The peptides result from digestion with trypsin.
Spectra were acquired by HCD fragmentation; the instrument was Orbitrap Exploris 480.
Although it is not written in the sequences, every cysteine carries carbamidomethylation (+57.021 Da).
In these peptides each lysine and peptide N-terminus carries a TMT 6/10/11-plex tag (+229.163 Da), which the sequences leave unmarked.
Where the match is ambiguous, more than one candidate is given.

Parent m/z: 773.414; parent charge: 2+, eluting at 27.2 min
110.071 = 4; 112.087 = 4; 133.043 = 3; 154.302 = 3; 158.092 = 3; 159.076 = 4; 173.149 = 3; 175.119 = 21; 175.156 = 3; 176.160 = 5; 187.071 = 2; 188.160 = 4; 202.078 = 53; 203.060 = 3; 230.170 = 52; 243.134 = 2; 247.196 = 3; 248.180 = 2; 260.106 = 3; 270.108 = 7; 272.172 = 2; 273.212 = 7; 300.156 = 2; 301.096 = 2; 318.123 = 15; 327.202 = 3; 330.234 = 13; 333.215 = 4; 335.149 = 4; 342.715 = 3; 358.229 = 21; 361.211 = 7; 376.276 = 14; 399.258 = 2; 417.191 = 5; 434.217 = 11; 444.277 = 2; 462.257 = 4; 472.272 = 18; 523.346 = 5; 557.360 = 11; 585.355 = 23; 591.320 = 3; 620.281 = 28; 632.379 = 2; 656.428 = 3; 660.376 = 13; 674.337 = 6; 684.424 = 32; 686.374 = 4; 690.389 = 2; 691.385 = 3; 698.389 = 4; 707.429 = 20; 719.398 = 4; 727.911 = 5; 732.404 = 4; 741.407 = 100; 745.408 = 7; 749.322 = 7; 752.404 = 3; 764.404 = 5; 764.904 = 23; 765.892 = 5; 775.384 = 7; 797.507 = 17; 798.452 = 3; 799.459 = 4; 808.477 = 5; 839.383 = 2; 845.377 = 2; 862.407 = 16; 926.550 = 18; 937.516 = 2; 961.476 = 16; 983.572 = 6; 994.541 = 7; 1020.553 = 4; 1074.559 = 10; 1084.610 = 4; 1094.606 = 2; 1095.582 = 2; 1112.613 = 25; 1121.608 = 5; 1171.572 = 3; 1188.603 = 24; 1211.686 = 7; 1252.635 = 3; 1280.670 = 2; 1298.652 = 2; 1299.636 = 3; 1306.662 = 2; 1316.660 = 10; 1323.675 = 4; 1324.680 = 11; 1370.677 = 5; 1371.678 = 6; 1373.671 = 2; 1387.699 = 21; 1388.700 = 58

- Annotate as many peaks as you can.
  {"175.119": "y(1)+ +R", "335.149": "y(2)+ +C", "434.217": "y(3)+ +V", "620.281": "y(5)+ +GE", "749.322": "y(6)+ +E", "862.407": "y(7)+ +L", "961.476": "y(8)+ +V", "1074.559": "y(9)+ +L", "1188.603": "y(10)+ +N", "358.229": "b(1)+ +Q", "472.272": "b(2)+ +N", "585.355": "b(3)+ +L", "684.424": "b(4)+ +V", "797.507": "b(5)+ +L", "926.550": "b(6)+ +E", "983.572": "b(7)+ +G", "1112.613": "b(8)+ +E", "1211.686": "b(9)+ +V", "158.092": "y(1)-NH3+", "318.123": "y(2)-NH3+", "417.191": "y(3)-NH3+", "845.377": "y(7)-NH3+", "1171.572": "y(10)-NH3+", "1094.606": "b(8)-H2O+", "1095.582": "b(8)-NH3+", "330.234": "a(1)+", "444.277": "a(2)+", "557.360": "a(3)+", "656.428": "a(4)+", "764.404": "p-H2O++", "764.904": "p-NH3++", "159.076": "internal-EG-CO", "187.071": "internal-EG", "243.134": "internal-LE", "260.106": "internal-VC", "300.156": "internal-LEG", "327.202": "internal-NLV", "112.087": "imm. R-NH3", "133.043": "imm. C(cam)", "230.170": "intact tag"}

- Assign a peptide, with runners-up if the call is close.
  QNLVLEGEVCR (very strong)

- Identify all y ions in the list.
  y1, y2, y3, y5, y6, y7, y8, y9 and y10.

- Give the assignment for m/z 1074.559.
  m/z 1074.559 is labelled y(9)+, which refers to the last 9 residues (LVLEGEVCR), charge 1+.